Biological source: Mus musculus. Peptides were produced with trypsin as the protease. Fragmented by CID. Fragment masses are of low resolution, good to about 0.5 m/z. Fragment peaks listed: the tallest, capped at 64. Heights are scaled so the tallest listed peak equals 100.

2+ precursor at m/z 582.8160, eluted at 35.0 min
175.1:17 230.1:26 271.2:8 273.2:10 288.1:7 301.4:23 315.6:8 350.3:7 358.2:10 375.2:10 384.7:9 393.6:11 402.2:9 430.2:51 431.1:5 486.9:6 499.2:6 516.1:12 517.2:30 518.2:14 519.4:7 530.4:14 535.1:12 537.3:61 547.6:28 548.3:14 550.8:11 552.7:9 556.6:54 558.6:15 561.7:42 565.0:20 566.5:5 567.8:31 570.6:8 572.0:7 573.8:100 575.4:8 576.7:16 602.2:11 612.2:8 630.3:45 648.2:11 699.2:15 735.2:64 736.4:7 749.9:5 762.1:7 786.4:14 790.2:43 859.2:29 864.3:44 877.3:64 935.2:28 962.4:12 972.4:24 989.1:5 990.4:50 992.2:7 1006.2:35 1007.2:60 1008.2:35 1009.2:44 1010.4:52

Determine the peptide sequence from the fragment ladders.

The neutral mass of the precursor (m/z 582.8160, 2+) is 1163.617 Da.

Reading from the C-terminal end, the y series starts at water plus a proton (19.018):
y1 175.1: +156.1 = R
y2 288.1: +113.0 = L/I
y3 375.2: +87.1 = S
y4 535.1: +159.9 = C(+57.02)
y5 648.2: +113.1 = L/I
y6 735.2: +87.0 = S
y7 864.3: +129.1 = E
Gap between the last y ion and the whole peptide (MH+): 300.3 = A with the terminal +229.16

The b ions, taken from the N-terminus, build up from a proton (1.007):
b2 430.2: +429.2 = maybe A + E, or L/I + S, or T + V, after taking off the terminal +229.16; order not shown
b3 517.2: +87.0 = S
b4 630.3: +113.1 = L/I
b5 790.2: +159.9 = C(+57.02)
b6 877.3: +87.1 = S
b7 990.4: +113.1 = L/I
End of the b ladder to MH+ - H2O: 156.2 = R

We match the spectrum to (+229.16)-AESIC(+57.02)SLR, calculated mass 1163.617 Da. The masses do not tell L from I, so that choice is not read from the ladders.

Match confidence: 99%
Peak annotations:
175.1  y1
288.1  y2
375.2  y3
535.1  y4
648.2  y5
735.2  y6
864.3  y7
430.2  b2
517.2  b3
630.3  b4
790.2  b5
877.3  b6
990.4  b7
271.2  y2-NH3
358.2  y3-NH3
499.2  b3-H2O
612.2  b4-H2O
972.4  b7-H2O
273.2  a1
402.2  a2
602.2  a4
962.4  a7
573.8  prec-H2O++
431.1  b2 isotope
518.2  b3 isotope